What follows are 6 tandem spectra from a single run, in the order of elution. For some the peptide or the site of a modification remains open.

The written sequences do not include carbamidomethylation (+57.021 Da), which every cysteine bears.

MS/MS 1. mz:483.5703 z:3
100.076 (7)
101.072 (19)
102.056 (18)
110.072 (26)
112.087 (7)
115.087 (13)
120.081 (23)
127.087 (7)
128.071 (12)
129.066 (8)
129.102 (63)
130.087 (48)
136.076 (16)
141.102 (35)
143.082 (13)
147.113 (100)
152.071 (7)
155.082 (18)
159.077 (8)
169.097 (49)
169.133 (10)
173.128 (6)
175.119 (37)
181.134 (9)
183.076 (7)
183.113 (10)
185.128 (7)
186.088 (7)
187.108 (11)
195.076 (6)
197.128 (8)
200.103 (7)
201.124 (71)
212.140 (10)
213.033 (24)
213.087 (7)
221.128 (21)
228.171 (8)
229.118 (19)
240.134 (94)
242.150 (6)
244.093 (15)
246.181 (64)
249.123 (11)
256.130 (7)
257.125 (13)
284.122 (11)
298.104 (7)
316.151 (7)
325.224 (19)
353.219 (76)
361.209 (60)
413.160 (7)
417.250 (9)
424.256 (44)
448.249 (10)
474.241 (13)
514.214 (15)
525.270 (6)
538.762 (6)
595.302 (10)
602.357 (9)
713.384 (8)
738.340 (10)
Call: EELERQDMLER as its M+1 isotope
Confidence: 60%
Runners-up: M[Oxidation]GNDSSKHKSDVK (5%); anything else (35%)
Interpreted peaks for the leading candidate: {"175.119": "y1+", "417.250": "y3+", "474.241": "y7++", "538.762": "y8++", "595.302": "y9++", "102.056": "a1+", "101.072": "imm(Q)", "112.087": "imm(R-NH3)"}

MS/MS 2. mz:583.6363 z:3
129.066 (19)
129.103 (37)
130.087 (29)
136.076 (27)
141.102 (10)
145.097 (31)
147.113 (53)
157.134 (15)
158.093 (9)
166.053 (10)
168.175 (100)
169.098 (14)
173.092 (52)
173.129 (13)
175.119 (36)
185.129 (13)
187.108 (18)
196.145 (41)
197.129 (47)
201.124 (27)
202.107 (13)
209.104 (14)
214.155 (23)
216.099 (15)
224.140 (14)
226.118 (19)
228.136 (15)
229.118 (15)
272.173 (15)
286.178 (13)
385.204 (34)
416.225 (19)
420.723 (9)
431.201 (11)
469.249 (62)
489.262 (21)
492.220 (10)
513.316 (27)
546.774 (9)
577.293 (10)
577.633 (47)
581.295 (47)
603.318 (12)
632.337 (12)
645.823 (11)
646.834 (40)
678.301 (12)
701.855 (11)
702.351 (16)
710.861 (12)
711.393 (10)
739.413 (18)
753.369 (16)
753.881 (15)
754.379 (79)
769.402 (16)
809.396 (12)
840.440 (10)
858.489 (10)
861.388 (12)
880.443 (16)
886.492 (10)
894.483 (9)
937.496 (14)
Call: no confident match

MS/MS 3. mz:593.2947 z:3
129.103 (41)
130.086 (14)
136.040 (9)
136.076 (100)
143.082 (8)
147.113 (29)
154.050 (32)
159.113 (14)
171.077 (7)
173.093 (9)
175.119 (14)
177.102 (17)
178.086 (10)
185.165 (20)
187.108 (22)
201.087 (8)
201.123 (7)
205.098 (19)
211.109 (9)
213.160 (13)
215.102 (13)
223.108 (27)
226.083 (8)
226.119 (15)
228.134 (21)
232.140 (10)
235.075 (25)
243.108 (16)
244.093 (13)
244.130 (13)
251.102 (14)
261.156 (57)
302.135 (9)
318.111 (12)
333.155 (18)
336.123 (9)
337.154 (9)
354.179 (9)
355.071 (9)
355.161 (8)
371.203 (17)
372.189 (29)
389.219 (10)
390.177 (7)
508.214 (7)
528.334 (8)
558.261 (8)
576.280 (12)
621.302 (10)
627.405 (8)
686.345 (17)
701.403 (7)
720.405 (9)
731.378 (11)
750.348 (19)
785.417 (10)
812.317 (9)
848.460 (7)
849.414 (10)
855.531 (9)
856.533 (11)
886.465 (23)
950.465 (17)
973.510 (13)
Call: HEM[Oxidation]LSESVQFNQLAK as its M+1 isotope
Confidence: 55%
Runners-up: anything else (45%)
Interpreted peaks: {"147.113": "y1+", "720.405": "y6+", "848.460": "y7+", "129.103": "y1-H2O+", "130.086": "y1-NH3+", "201.123": "y2-NH3+", "812.317": "b7-H2O+"}

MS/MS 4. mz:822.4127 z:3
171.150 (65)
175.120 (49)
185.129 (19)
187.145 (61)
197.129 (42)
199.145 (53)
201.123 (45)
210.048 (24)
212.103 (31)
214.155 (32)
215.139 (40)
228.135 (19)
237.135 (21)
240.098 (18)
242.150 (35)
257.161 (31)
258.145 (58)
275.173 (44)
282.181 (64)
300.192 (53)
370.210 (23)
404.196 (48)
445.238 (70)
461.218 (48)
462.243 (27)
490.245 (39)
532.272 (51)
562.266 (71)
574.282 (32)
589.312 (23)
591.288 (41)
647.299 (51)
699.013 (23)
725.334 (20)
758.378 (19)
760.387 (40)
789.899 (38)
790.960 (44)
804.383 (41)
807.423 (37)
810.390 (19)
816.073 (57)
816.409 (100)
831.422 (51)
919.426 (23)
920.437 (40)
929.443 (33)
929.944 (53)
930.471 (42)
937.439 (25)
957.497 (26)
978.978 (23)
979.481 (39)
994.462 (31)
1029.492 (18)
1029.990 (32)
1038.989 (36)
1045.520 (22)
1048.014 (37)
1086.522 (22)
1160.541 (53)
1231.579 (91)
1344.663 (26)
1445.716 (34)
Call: QLQHVVEDAQERADAAEN[Deamidated]ALQK as its M+1 isotope
Confidence: 75%
Runners-up: anything else (25%)
Interpreted peaks: {"275.173": "y2+", "758.378": "y14++", "929.944": "y17++", "979.481": "y18++", "1048.014": "y19++", "699.013": "y19+++", "242.150": "b2+", "370.210": "b3+", "810.390": "b14++", "1038.989": "b19++", "257.161": "y2-H2O+", "258.145": "y2-NH3+", "490.245": "b4-NH3+", "589.312": "b5-NH3+", "937.439": "b17-NH3++", "994.462": "b18-H2O++", "1029.990": "b19-H2O++", "1086.522": "b20-H2O++", "214.155": "a2+", "816.073": "prec-H2O+++", "816.409": "prec-NH3+++"}

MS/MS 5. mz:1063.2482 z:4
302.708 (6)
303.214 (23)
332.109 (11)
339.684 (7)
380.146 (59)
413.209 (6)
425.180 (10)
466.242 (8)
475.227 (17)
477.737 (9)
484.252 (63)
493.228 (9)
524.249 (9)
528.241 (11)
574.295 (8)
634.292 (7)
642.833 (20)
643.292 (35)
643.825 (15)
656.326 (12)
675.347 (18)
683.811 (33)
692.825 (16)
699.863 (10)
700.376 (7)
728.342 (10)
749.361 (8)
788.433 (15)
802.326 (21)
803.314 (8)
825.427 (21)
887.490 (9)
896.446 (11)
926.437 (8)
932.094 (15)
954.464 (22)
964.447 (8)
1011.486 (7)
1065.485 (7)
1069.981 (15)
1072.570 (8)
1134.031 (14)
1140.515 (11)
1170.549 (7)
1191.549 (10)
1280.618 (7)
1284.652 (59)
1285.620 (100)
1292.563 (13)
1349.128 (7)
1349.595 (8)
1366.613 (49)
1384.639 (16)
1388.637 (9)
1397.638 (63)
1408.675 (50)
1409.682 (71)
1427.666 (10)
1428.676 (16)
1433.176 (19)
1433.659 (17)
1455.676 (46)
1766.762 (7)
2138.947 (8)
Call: REPTPPFETDDVAPLSDDKPQFGNQTPEEDETTFDRK as its M+1 isotope
Confidence: 99%
Interpreted peaks: {"303.214": "y2+", "896.446": "y7+", "1011.486": "y8+", "1140.515": "y9+", "1366.613": "y11+", "683.811": "y11++", "1766.762": "y15+", "2138.947": "y18+", "1069.981": "y18++", "1134.031": "y19++", "1191.549": "y20++", "1292.563": "y22++", "1349.128": "y23++", "1397.638": "y24++", "932.094": "y24+++", "1433.176": "y25++", "1065.485": "y28+++", "484.252": "b4+", "339.684": "b6++", "825.427": "b7+", "413.209": "b7++", "954.464": "b8+", "477.737": "b8++", "1170.549": "b10+", "643.292": "b11++", "1384.639": "b12+", "692.825": "b12++", "1455.676": "b13+", "728.342": "b13++", "1349.595": "y11-NH3+", "1388.637": "y24-H2O++", "466.242": "b4-H2O+", "634.292": "b11-H2O++", "1433.659": "b26-NH3++", "332.109": "internal-TDD", "656.326": "internal-PLSDDK"}

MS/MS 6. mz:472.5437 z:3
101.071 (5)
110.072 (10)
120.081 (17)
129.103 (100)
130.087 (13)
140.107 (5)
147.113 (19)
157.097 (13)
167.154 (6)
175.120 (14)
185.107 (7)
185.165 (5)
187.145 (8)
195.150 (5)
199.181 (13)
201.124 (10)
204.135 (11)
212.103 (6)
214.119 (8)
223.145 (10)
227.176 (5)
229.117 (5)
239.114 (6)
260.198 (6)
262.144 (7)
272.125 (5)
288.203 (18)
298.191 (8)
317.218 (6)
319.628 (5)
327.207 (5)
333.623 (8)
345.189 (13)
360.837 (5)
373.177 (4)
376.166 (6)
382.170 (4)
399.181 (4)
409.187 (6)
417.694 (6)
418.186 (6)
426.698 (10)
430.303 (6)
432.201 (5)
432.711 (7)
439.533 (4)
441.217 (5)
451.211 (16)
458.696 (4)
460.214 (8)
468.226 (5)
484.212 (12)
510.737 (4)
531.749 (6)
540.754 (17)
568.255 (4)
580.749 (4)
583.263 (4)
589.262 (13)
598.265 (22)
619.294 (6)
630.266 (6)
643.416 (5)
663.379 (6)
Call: no peptide assigned

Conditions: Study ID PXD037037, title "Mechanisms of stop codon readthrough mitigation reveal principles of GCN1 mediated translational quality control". Species in the dataset: Caenorhabditis elegans and Homo sapiens. Enzymatic digestion was performed using trypsin. MS instrument: Q Exactive HF | fragmentation: HCD.